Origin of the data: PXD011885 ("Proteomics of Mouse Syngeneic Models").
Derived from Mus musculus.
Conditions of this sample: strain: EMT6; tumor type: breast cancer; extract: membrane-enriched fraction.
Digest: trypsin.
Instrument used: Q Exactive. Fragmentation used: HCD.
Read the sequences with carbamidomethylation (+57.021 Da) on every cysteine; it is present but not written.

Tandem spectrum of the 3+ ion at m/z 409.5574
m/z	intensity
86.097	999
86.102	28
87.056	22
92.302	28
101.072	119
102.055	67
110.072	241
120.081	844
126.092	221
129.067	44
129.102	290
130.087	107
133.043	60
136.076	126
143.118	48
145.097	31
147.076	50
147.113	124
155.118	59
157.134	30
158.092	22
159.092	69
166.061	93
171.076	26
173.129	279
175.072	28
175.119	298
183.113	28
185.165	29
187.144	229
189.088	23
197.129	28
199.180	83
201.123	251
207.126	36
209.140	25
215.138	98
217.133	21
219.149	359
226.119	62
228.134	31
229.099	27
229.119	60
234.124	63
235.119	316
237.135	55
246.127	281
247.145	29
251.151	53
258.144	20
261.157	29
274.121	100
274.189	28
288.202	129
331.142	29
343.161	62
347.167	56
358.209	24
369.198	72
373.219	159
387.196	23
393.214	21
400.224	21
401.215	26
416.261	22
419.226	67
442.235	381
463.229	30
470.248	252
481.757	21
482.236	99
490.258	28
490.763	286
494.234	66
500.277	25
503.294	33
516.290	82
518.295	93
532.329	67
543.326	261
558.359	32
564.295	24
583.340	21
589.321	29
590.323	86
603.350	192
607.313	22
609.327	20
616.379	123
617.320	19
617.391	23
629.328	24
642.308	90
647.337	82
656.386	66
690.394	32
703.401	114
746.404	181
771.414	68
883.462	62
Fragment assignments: [(147.113, "y1"), (261.157, "y2"), (419.226, "y4"), (518.295, "y5"), (647.337, "y6"), (746.404, "y7"), (883.462, "y8"), (442.235, "y8^2"), (490.763, "y9^2"), (564.295, "y10^2"), (247.145, "b2"), (129.102, "y1-H2O"), (130.087, "y1-NH3"), (401.215, "y4-H2O"), (629.328, "y6-H2O"), (481.757, "y9-H2O^2"), (219.149, "a2"), (258.144, "VGT internal"), (463.229, "PHVE internal"), (87.056, "imm N"), (102.055, "imm E"), (110.072, "imm H"), (120.081, "imm F")]
Proposed sequence: VFPHVEVGTNK, secure, 99%
Chemical formula: C56H87N15O16
Monoisotopic mass: 1225.6455 Da
Share of listed intensity explained: 33%
Species: Mus musculus